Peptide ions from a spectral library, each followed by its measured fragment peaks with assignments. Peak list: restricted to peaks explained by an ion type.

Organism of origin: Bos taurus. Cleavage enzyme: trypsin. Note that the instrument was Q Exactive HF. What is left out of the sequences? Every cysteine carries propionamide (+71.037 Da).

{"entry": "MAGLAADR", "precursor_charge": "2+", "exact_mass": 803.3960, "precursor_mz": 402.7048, "peakList": [[86.097, 0.829, "L/I immonium"], [104.053, 0.519, "M immonium"], [158.092, 0.086, "y1-NH3"], [175.091, 0.365, "a2"], [175.119, 1.000, "y1"], [203.084, 0.197, "b2"], [260.105, 0.136, "b3"], [432.217, 0.214, "y4"], [545.299, 0.083, "y5"], [602.324, 0.373, "y6"], [673.366, 0.149, "y7"]]}
Probability correct: 0.98

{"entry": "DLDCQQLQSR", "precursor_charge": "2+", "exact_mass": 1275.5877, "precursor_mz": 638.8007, "peakList": [[175.119, 0.398, "y1"], [201.123, 1.000, "a2"], [229.119, 0.339, "b2"], [242.149, 0.340, "int(QL)"], [262.152, 0.506, "y2"], [390.207, 0.355, "y3"], [503.291, 0.274, "y4"], [631.352, 0.510, "y5"], [742.380, 0.168, "y6-NH3"], [759.412, 0.357, "y6"], [933.458, 0.198, "y7"], [1048.485, 0.192, "y8"]]}
Probability correct: 0.99

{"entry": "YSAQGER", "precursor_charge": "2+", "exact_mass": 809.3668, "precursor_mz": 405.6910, "peakList": [[60.045, 0.015, "S immonium"], [84.045, 0.023, "E-H2O immonium"], [101.071, 0.045, "Q immonium"], [131.082, 0.016, "int(SA-CO)"], [136.076, 1.000, "Y immonium"], [159.076, 0.021, "int(SA)"], [175.119, 0.103, "y1"], [200.103, 0.024, "int(AQ)"], [223.108, 0.301, "a2"], [233.092, 0.101, "b2-H2O"], [251.102, 0.107, "b2"], [304.128, 0.030, "b3-H2O"], [344.156, 0.018, "y3-NH3"], [361.183, 0.137, "y3"], [471.231, 0.016, "y4-H2O"], [472.214, 0.035, "y4-NH3"], [489.241, 0.113, "y4"], [560.278, 0.326, "y5"], [629.299, 0.026, "y6-H2O"], [630.290, 0.022, "y6-NH3"], [647.310, 0.250, "y6"]]}
Probability correct: 0.99

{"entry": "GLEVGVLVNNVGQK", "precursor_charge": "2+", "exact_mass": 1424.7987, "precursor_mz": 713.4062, "peakList": [[102.055, 0.103, "E immonium"], [129.102, 0.121, "y1-H2O"], [143.118, 0.549, "a2"], [147.113, 0.098, "y1"], [171.113, 1.000, "b2"], [201.123, 0.134, "int(EV-CO)"], [229.118, 0.085, "int(EV)"], [286.140, 0.054, "int(EVG)"], [300.156, 0.849, "b3"], [327.203, 0.061, "int(LVN)"], [328.161, 0.072, "int(VNN)"], [332.193, 0.299, "y3"], [399.224, 0.079, "b4"], [428.249, 0.082, "a5"], [431.260, 0.154, "y4"], [438.236, 0.054, "b5-H2O"], [456.245, 0.181, "b5"], [527.322, 0.108, "a6"], [537.304, 0.091, "b6-H2O"], [545.304, 0.122, "y5"], [555.314, 0.141, "b6"], [642.323, 0.060, "y6-NH3"], [659.347, 0.451, "y6"], [668.397, 0.087, "b7"], [741.389, 0.059, "y7-NH3"], [758.416, 0.634, "y7"], [871.499, 0.783, "y8"], [970.566, 0.207, "y9"], [1010.562, 0.066, "y10-NH3"], [1027.589, 0.791, "y10"], [1126.660, 0.222, "y11"]]}
Probability correct: 0.99